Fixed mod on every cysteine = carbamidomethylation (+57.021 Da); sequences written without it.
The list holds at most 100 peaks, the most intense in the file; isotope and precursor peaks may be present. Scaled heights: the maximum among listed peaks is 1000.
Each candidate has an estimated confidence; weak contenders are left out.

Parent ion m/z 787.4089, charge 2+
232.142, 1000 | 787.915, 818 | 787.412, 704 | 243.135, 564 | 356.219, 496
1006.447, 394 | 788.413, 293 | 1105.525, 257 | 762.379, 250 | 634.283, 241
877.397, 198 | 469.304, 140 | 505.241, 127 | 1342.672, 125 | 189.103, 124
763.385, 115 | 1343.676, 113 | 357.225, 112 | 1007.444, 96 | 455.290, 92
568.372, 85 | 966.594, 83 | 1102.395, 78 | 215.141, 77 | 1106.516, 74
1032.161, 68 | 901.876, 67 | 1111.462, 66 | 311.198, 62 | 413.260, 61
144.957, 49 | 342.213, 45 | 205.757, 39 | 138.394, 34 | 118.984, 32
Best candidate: LEILVEDKETGDGR
Conf.: 99%
Mods: none | Molecular formula: C66H112N18O26 | Calculated monoisotopic mass: 1572.7995 Da | Explained intensity: 88% | Cleavages seen: 9 of 13 | Protein's organism: Homo sapiens
Assigned peaks:
232.142  y2+
505.241  y5+
634.283  y6+
762.379  y7+
877.397  y8+
1006.447  y9+
1105.525  y10+
243.135  b2+
356.219  b3+
469.304  b4+
568.372  b5+
1342.672  b12+
215.141  a2+
787.412  p++
455.290  internal-EILV
357.225  b3+ M+1
763.385  y7+ M+1
787.915  p++ M+1
788.413  p++ M+2
1007.444  y9+ M+1
1343.676  b12+ M+1

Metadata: The sample was sourced from Homo sapiens. The protease used was trypsin. Precursors were fragmented using HCD.